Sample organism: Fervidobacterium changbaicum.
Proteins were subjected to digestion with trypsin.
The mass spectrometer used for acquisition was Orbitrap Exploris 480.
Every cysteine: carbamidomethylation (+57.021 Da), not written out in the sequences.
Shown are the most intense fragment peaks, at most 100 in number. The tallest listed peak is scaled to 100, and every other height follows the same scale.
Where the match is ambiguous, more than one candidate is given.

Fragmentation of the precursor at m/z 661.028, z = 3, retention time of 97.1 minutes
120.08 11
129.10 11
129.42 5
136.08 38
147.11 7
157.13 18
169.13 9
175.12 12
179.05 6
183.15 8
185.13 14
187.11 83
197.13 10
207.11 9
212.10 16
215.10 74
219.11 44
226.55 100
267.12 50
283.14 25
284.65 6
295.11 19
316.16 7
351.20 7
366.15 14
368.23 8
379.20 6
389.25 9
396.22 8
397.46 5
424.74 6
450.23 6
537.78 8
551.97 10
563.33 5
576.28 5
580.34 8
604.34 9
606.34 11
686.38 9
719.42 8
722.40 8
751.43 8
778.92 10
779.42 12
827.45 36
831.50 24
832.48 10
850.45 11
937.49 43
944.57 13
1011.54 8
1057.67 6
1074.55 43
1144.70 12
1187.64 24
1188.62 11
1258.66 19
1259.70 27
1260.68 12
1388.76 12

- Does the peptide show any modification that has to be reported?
  Modifications to report: none.

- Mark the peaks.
  120.08	imm F
175.12	y1
187.11	a2
215.10	b2
283.14	int(PNA)
396.22	int(LPNA)
537.78	y9++
551.97	y15+++
606.34	y5
686.38	y12++
719.42	y6
778.92	y14++
779.42	y14++ M+1
827.45	y15++
850.45	y7
937.49	y8
1074.55	y9
1187.64	y10
1258.66	y11

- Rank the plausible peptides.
  DVLPNALALHSMIFNVAR, confident